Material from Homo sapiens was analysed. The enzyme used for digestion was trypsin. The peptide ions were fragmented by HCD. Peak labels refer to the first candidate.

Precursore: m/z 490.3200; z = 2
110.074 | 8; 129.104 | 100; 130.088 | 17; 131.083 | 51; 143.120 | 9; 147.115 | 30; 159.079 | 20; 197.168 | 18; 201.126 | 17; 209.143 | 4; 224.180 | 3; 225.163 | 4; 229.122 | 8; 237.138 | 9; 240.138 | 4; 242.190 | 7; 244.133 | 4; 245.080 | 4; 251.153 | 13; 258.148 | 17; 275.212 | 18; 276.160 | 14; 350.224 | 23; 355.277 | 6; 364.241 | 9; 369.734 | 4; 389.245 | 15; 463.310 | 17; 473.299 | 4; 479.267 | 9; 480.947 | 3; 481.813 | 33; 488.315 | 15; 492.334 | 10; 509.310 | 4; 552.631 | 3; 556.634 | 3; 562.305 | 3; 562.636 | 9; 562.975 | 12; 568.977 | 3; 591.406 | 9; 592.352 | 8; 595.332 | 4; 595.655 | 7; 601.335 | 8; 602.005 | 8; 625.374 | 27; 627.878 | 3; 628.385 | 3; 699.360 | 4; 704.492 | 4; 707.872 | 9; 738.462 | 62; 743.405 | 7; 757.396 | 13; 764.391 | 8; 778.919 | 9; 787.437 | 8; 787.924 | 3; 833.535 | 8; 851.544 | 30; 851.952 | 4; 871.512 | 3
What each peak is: y1+ 147.115; y2+ 276.160; y3+ 389.245; y4+ 488.315; y5+ 625.374; y6+ 738.462; y6++ 369.734; y7+ 851.544; b2+ 242.190; b3+ 355.277; b4+ 492.334; b5+ 591.406; b6+ 704.492; b7+ 833.535; y1-H2O+ 129.104; y1-NH3+ 130.088; y2-H2O+ 258.148; b2-H2O+ 224.180; b2-NH3+ 225.163; precursor-NH3++ 481.813; internal IHV 350.224; internal IIH 364.241; internal IIHV 463.310; internal HVLE 479.267; imm H 110.074
Sequence: KIIHVLEK, 0.99
Modified residues: none
Elemental formula: C46H82N12O11
Bond coverage: 7 of 7
Species: Homo sapiens
Measured neutral mass: 978.625 Da
Residues whose order the peaks leave open: none